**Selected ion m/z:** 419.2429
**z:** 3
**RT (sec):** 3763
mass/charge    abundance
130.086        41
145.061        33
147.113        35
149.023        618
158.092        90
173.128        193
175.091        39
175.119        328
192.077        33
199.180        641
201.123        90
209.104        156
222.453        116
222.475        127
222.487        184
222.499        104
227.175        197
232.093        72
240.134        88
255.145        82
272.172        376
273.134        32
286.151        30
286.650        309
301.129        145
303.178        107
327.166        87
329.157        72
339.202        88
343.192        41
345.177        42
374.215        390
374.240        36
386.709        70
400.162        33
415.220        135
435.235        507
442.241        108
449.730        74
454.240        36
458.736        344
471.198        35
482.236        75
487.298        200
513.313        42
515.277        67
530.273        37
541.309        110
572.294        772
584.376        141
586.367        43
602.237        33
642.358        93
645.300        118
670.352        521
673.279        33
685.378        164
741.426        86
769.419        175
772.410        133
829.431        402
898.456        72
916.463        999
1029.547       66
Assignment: ILLSGSIHYPR
Estimated probability: 0.50
Not ruled out: ILISGSIHYPR [0.50]
These differ only by I and L, which have the same mass.
Precursor neutral mass: 1254.707 Da
Peak annotations, assuming the first: 175.119 -> y1+, 272.172 -> y2+, 435.235 -> y3+, 572.294 -> y4+, 286.650 -> y4++, 685.378 -> y5+, 343.192 -> y5++, 772.410 -> y6+, 386.709 -> y6++, 829.431 -> y7+, 415.220 -> y7++, 916.463 -> y8+, 458.736 -> y8++, 1029.547 -> y9+, 515.277 -> y9++, 227.175 -> b2+, 541.309 -> b10++, 158.092 -> y1-NH3+, 255.145 -> y2-NH3+, 898.456 -> y8-H2O+, 449.730 -> y8-H2O++, 199.180 -> a2+, 145.061 -> internal-SG, 173.128 -> internal-LS-CO, 201.123 -> internal-LS, 232.093 -> internal-SGS, 273.134 -> internal-HY-CO, 301.129 -> internal-HY, 345.177 -> internal-LSGS

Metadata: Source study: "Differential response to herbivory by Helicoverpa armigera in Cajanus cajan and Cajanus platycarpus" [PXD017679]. The sample was obtained from Cajanus cajan. Recorded for this sample: material: leaf. Digested with trypsin. Instrument of acquisition: Q Exactive HF.